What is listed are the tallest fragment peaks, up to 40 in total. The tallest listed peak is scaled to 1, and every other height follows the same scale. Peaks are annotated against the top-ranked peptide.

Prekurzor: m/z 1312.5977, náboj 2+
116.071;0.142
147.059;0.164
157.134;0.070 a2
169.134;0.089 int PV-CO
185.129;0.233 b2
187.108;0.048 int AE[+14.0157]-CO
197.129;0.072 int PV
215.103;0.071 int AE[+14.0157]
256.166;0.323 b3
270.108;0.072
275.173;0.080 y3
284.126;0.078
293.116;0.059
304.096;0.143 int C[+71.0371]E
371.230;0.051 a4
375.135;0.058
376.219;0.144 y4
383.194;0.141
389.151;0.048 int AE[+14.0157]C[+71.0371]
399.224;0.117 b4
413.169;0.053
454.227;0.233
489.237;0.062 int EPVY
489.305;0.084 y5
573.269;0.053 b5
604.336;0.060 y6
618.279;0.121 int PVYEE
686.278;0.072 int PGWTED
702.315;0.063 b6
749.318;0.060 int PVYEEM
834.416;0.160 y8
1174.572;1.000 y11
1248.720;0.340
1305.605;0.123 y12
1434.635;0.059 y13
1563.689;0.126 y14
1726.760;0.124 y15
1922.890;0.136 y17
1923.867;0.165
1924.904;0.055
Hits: {"ALAE[+14.0157]C[+71.0371]EPVYEEMPGWTEDITGAK": "40%"}
Observed mass: 2623.181 Da

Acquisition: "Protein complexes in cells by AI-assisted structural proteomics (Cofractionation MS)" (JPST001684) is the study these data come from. Organism: Bacillus subtilis subsp. subtilis str. 168. Recorded for this sample: strain: 168. Digestion protease: trypsin. Data were collected on Q Exactive.